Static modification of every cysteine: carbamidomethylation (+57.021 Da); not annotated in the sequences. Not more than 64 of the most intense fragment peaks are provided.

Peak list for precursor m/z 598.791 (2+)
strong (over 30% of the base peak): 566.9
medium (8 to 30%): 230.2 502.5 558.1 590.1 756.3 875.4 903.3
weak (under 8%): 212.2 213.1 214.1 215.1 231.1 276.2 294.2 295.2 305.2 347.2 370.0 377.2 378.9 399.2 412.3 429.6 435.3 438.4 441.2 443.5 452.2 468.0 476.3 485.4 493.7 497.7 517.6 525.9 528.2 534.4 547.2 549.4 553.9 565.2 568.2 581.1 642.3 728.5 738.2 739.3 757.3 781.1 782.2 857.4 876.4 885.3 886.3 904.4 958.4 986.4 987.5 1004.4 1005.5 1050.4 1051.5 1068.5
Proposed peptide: ELRENNFM(ox)K 0.99
Formula: C50H81N15O17S; Monoisotopic mass: 1195.5656 Da; Intensity explained: 28%; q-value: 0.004; Protein match: Large ribosomal subunit protein uL14 (rplN, P12875); Protein positions: 105-113
Annotation: 294.2 [y2] | 441.2 [y3] | 534.4 [y8^2] | 528.2 [b4] | 642.3 [b5] | 756.3 [b6] | 903.3 [b7] | 738.2 [b6-H2O] | 885.3 [b7-H2O] | 215.1 [a2] | 875.4 [a7] | 590.1 [parent-H2O^2] | 757.3 [b6+i] | 904.4 [b7+i]

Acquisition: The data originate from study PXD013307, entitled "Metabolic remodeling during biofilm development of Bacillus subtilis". In terms of species, the sample is from Bacillus subtilis subsp. subtilis NCIB 3610 = ATCC 6051 = DSM 10. Sample details: strain: NCIB 3610; material: pellicle biofilm cells; time: 32 h. Digestion: trypsin. Fragmented using HCD. MS2 resolution: low (0.5 m/z tolerance).